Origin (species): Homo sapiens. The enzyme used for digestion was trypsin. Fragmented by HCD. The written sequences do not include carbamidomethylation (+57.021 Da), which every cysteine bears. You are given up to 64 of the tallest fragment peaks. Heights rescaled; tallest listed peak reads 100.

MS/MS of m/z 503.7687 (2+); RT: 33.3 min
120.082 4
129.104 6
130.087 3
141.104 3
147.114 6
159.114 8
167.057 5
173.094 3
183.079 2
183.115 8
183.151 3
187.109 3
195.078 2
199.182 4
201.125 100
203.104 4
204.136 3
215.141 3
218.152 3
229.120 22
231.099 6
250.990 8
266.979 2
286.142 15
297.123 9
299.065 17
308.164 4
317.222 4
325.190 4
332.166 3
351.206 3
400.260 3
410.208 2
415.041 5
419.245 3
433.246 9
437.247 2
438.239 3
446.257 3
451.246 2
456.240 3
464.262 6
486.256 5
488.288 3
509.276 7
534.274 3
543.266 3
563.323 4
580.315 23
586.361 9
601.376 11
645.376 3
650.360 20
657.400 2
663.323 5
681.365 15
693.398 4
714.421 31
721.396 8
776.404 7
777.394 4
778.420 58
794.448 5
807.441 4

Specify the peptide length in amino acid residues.
10 residues.

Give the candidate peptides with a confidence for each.
DLGASVM(+15.99)VAK
How sure: 99%

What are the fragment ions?
201.13 [a2], 778.42 [y8], 714.42 [y8-CH4SO], 229.12 [b2], 650.36 [y6], 286.14 [b3], 586.36 [y6-CH4SO], 159.11 [int(SV-CO)], 721.40 [y7], 147.11 [y1], 129.10 [y1-H2O], 464.26 [y4], 317.22 [y3], 563.32 [y5], 187.11 [int(SV)], 400.26 [y4-CH4SO], 446.26 [y9++], 218.15 [y2], 130.09 [y1-NH3], 657.40 [y7-CH4SO], 437.25 [y9-H2O++]

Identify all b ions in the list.
b2 and b3.

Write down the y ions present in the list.
y1, y2, y3, y4, y5, y6, y7, y8 and y9.

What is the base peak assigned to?
m/z 201.125 is due to a2, that is, the first 2 residues (DL), charge 1+, minus CO.

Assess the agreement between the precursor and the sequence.
A theoretical m/z of 503.7655 puts the error at +6.3 ppm.